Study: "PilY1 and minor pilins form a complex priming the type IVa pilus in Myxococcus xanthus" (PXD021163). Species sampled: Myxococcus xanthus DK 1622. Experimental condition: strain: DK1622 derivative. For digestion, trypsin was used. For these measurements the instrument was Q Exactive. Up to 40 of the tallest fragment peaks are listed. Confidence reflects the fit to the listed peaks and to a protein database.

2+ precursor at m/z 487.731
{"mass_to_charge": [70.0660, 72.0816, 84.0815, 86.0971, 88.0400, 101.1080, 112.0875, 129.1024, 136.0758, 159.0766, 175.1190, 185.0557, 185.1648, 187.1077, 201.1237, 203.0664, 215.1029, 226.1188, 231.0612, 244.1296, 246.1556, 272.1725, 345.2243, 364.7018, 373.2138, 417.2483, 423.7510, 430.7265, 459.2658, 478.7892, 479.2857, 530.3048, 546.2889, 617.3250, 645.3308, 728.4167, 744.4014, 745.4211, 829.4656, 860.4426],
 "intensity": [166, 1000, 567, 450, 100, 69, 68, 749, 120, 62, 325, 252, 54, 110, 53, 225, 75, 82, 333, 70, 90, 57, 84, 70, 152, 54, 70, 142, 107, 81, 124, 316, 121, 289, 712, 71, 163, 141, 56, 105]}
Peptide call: DDVDANVAR
Certainty: confident, 99%
Not ruled out: none close
Modifications: none | Share of listed intensity explained: 47% | Bonds covered: 7 of 8 | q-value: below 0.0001 | Organism: Myxococcus xanthus | Stretches of unproven order: none
What each peak is: immonium V 72.0816; a1+ 88.0400; immonium R-NH3 112.0875; y1+ 175.1190; int DV-CO 187.1077; a2+ 203.0664; int DV 215.1029; b2+ 231.0612; y2+ 246.1556; y3+ 345.2243; y4+ 459.2658; y5+ 530.3048; y6+ 645.3308; y7+ 744.4014